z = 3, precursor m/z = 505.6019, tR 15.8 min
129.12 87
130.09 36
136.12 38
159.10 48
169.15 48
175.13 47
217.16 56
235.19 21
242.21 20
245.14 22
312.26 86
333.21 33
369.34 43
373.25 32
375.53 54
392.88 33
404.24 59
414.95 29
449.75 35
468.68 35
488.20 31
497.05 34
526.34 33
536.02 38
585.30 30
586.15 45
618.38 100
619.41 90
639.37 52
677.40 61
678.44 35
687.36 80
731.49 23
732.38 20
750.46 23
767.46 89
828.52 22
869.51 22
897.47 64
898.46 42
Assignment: NREGETPLLTASAR - 99%
PTMs: none
Elemental formula: C62H107N21O23
Calculated mass: 1513.7849 Da
Matched intensity: 33%
Bonds covered: 7 of 13
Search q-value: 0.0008
Source protein: Death-associated protein kinase 1 (Dapk1, Q80YE7)
Organism: Mus musculus
Precursor neutral mass: 1513.784 Da
Order not shown by the fragments: N1-R2, E3-T6, L9-T10, S12-A13
Ion assignments: 175.13 (y1); 333.21 (y3); 404.24 (y4); 618.38 (y6); 731.49 (y7); 828.52 (y8); 414.95 (y8++); 136.12 (b2++); 687.36 (b6); 392.88 (b7++); 897.47 (b8); 869.51 (a8); 898.46 (b8 isotope)

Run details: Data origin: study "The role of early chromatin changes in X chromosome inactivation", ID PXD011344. The sample is from Mus musculus. Sample conditions: strain: TX1072 female embryonic stem cell line or derived clone; material: embryonic stem cell nuclear extract; extract: anti-FLAG immunoprecipitation, on-bead digest. Protein cleavage by trypsin. MS2 spectra: HCD, acquired on Orbitrap Fusion. Expect fragment mass errors of up to 0.5 m/z.